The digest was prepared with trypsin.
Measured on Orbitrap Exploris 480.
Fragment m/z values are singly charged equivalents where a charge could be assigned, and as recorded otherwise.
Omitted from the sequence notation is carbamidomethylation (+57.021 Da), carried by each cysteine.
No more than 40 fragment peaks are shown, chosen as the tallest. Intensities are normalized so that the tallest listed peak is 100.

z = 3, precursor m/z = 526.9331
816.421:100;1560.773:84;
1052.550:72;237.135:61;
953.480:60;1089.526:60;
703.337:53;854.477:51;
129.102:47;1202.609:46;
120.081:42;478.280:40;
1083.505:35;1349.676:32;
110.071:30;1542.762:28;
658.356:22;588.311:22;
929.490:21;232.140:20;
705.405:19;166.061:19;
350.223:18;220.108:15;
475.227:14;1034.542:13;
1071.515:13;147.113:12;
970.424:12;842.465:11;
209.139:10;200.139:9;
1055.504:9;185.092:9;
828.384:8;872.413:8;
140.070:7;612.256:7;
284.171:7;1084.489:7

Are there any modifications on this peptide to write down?
Modifications to report: none.

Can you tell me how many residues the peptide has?
It contains 14 residues.

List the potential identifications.
QTFLCSHGGIPPHK, secure, 99%

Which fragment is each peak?
y10+ at 1089.526 | y1-H2O+ at 129.102 | y11+ at 1202.609 | imm. F at 120.081 | y4+ at 478.280 | b10-H2O+ at 1083.505 | y12+ at 1349.676 | imm. H at 110.071 | y9+ at 929.490 | y7+ at 705.405 | y10-H2O+ at 1071.515 | y1+ at 147.113 | b9-H2O+ at 970.424 | y8+ at 842.465 | y2+ at 284.171 | b10-NH3+ at 1084.489

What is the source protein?
Ubiquitin carboxyl-terminal hydrolase 20 (USP20, Q9Y2K6), residues 732 to 745.

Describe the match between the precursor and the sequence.
By calculation the m/z is 526.9330, which means an error of +0.1 ppm.